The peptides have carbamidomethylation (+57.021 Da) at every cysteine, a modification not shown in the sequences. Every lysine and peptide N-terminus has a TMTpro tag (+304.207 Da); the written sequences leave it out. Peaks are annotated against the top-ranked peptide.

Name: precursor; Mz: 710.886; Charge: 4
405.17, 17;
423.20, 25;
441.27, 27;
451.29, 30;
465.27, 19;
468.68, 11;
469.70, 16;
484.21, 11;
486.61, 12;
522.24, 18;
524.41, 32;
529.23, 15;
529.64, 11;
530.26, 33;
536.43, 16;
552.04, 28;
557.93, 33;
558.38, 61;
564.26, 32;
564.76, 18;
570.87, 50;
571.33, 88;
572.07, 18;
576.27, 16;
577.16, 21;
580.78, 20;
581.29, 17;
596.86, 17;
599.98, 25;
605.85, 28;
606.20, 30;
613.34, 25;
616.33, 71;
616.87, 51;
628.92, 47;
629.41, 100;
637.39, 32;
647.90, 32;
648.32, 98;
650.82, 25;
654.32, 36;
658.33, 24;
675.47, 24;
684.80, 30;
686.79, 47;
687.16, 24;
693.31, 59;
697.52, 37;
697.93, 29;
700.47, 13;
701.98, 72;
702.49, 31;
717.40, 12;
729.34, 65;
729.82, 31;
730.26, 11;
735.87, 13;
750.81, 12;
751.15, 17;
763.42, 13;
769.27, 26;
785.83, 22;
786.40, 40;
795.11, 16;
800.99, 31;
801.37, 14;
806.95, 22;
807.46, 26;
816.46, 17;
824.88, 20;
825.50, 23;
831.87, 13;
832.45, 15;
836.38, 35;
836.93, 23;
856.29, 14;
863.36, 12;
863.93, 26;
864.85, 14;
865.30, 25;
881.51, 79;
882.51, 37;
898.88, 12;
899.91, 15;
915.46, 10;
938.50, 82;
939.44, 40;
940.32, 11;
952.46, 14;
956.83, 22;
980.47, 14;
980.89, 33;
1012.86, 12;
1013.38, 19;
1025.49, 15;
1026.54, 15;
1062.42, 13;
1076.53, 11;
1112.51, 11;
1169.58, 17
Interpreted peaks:
423.20  y3
536.43  y4
616.33  b9 2+
637.39  y5
786.40  b12 2+
836.38  b13 2+
865.30  b14 2+
881.51  y7
882.51  y7 isotope
938.50  y8
939.44  y8 isotope
980.89  b17 2+
1025.49  y9
1112.51  y10
1169.58  y11
Best candidate: AVVRDPAFAPELTGSSGPFTIFTR (99%)
Molecular formula: C124[13C]7H203N31[15N]2O37; Bond coverage: 10 of 23; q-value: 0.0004; Protein: biotin carboxylase (KY5_5057c, A0A291QF60); Protein positions: 421-444; Order taken from the database: A1-A9, P10-L12, P18-F19, F22-R24

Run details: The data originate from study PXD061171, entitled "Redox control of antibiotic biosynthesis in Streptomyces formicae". The sample was obtained from Streptomyces formicae. Experimental condition: material: whole-cell biomass; medium: SFM agar; time: 5 days growth. The protease here was trypsin. The fragmentation method was CID, and the measurements were made on Orbitrap Eclipse. Fragment masses are of low resolution, good to about 0.5 m/z.